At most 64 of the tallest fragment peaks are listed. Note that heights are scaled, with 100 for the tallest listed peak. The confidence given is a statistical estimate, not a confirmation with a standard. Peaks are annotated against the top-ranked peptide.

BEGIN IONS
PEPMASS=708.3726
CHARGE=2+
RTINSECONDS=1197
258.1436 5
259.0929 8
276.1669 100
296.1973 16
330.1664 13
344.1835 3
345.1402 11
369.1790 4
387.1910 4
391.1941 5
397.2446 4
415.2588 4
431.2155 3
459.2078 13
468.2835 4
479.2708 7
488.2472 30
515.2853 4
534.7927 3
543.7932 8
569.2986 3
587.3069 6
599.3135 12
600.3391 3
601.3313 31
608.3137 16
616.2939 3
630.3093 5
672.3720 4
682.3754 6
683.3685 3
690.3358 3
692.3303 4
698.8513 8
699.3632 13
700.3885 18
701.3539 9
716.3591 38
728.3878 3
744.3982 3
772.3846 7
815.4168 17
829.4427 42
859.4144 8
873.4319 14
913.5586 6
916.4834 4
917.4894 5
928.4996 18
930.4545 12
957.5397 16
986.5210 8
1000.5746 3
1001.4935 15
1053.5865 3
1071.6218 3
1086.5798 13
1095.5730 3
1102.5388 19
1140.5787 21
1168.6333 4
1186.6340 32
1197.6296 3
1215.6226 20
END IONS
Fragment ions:
258.14  int EK
259.09  int EE
276.17  y2
330.17  b3
369.18  int EEK-H2O
387.19  int EEK
391.19  y3
431.22  a4
459.21  b4
479.27  y8^2
488.25  y4
534.79  y9-H2O^2
543.79  y9^2
569.30  b5-H2O
587.31  b5
599.31  y10-H2O^2
601.33  y5
608.31  y10^2
682.38  b6-H2O
683.37  b6-NH3
699.36  parent-H2O^2
700.39  b6
716.36  y6
815.42  b7
829.44  y7
928.50  b8
957.54  y8
1086.58  y9
1140.58  b10
1215.62  y10
Ranking: {"SIEEKIDIPDTR": 0.99}
PTMs: none
Mass error: +0.2 ppm
Explained intensity: 67%
Bonds covered: 9 of 11
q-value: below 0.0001
From protein: PrkA protein (prkA, Q1D060)
Stretches of unproven order: S1-I2, T11-R12

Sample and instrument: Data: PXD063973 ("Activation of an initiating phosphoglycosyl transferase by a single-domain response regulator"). The sample comes from Myxococcus xanthus DK 1622. Peptides were generated by digestion with trypsin. The measurements used Orbitrap Exploris 480 as the mass spectrometer and HCD for fragmentation.